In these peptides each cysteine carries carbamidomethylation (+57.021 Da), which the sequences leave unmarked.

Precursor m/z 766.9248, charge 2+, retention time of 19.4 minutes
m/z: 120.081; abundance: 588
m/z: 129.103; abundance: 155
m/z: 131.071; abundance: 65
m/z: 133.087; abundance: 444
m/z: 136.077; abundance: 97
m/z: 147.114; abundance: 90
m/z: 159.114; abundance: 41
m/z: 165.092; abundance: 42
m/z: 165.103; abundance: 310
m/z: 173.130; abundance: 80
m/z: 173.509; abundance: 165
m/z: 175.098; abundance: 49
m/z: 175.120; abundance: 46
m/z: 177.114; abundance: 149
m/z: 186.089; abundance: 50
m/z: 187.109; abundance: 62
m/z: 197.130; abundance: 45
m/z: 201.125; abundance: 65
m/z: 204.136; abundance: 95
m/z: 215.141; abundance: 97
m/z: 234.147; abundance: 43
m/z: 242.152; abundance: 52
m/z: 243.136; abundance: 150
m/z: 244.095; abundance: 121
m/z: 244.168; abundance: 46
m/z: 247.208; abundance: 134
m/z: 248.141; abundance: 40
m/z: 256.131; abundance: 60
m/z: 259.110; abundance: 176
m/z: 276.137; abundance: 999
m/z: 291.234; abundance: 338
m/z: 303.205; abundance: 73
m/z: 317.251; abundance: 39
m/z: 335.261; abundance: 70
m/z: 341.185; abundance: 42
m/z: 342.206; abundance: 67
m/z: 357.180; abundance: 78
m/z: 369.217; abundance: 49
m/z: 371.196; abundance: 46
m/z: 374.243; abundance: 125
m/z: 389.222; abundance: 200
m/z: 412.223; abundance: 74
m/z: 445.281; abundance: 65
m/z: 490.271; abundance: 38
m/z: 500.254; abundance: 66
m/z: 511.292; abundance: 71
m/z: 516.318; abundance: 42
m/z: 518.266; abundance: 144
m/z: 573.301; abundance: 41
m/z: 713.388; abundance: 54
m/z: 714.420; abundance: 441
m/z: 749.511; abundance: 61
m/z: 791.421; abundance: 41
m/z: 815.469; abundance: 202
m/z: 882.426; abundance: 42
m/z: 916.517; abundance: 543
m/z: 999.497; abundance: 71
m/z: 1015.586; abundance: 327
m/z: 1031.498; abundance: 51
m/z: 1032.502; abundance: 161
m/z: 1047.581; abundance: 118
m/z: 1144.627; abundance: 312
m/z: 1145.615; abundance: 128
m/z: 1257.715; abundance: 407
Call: FQLEVTTPTAAAVGK
Confidence: 0.99
Other contenders: none in contention
Molecular formula: C69H113N17O22 | Calculated monoisotopic mass: 1531.8246 Da | Error: +6.8 ppm | Intensity explained: 65% | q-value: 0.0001 | Protein match: Mitochondrial 2-oxodicarboxylate carrier 2 (ODC2, Q99297) | Observed mass: 1531.835 Da | Order not fixed by the main ion series: F1-Q2, P8-T9
Assignments:
m/z: 120.081; abundance: 588; assignment: imm. F
m/z: 129.103; abundance: 155; assignment: y1-H2O
m/z: 131.071; abundance: 65; assignment: unassigned
m/z: 133.087; abundance: 444; assignment: unassigned
m/z: 136.077; abundance: 97; assignment: unassigned
m/z: 147.114; abundance: 90; assignment: y1
m/z: 159.114; abundance: 41; assignment: unassigned
m/z: 165.092; abundance: 42; assignment: unassigned
m/z: 165.103; abundance: 310; assignment: unassigned
m/z: 173.130; abundance: 80; assignment: internal-VT-CO
m/z: 173.509; abundance: 165; assignment: unassigned
m/z: 175.098; abundance: 49; assignment: unassigned
m/z: 175.120; abundance: 46; assignment: unassigned
m/z: 177.114; abundance: 149; assignment: unassigned
m/z: 186.089; abundance: 50; assignment: unassigned
m/z: 187.109; abundance: 62; assignment: y2-NH3
m/z: 197.130; abundance: 45; assignment: unassigned
m/z: 201.125; abundance: 65; assignment: internal-VT
m/z: 204.136; abundance: 95; assignment: y2
m/z: 215.141; abundance: 97; assignment: internal-LE-CO
m/z: 234.147; abundance: 43; assignment: unassigned
m/z: 242.152; abundance: 52; assignment: internal-QL
m/z: 243.136; abundance: 150; assignment: internal-LE
m/z: 244.095; abundance: 121; assignment: unassigned
m/z: 244.168; abundance: 46; assignment: unassigned
m/z: 247.208; abundance: 134; assignment: unassigned
m/z: 248.141; abundance: 40; assignment: a2
m/z: 256.131; abundance: 60; assignment: unassigned
m/z: 259.110; abundance: 176; assignment: b2-NH3
m/z: 276.137; abundance: 999; assignment: b2
m/z: 291.234; abundance: 338; assignment: unassigned
m/z: 303.205; abundance: 73; assignment: y3
m/z: 317.251; abundance: 39; assignment: unassigned
m/z: 335.261; abundance: 70; assignment: unassigned
m/z: 341.185; abundance: 42; assignment: internal-PTAA
m/z: 342.206; abundance: 67; assignment: internal-LEV
m/z: 357.180; abundance: 78; assignment: unassigned
m/z: 369.217; abundance: 49; assignment: unassigned
m/z: 371.196; abundance: 46; assignment: internal-QLE
m/z: 374.243; abundance: 125; assignment: y4
m/z: 389.222; abundance: 200; assignment: b3
m/z: 412.223; abundance: 74; assignment: internal-PTAAA
m/z: 445.281; abundance: 65; assignment: y5
m/z: 490.271; abundance: 38; assignment: a4
m/z: 500.254; abundance: 66; assignment: b4-H2O
m/z: 511.292; abundance: 71; assignment: internal-PTAAAV
m/z: 516.318; abundance: 42; assignment: y6
m/z: 518.266; abundance: 144; assignment: b4
m/z: 573.301; abundance: 41; assignment: unassigned
m/z: 713.388; abundance: 54; assignment: unassigned
m/z: 714.420; abundance: 441; assignment: y8
m/z: 749.511; abundance: 61; assignment: unassigned
m/z: 791.421; abundance: 41; assignment: unassigned
m/z: 815.469; abundance: 202; assignment: y9
m/z: 882.426; abundance: 42; assignment: unassigned
m/z: 916.517; abundance: 543; assignment: y10
m/z: 999.497; abundance: 71; assignment: unassigned
m/z: 1015.586; abundance: 327; assignment: y11
m/z: 1031.498; abundance: 51; assignment: unassigned
m/z: 1032.502; abundance: 161; assignment: unassigned
m/z: 1047.581; abundance: 118; assignment: unassigned
m/z: 1144.627; abundance: 312; assignment: y12
m/z: 1145.615; abundance: 128; assignment: unassigned
m/z: 1257.715; abundance: 407; assignment: y13

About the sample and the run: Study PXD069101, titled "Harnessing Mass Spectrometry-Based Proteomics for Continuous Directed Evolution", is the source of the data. The biological material was derived from Saccharomyces cerevisiae. Conditions of this sample: method: nano C18 LC, Orbitrap Fusion DDA, label-free. For digestion, trypsin was used. MS2 fragmentation method: HCD.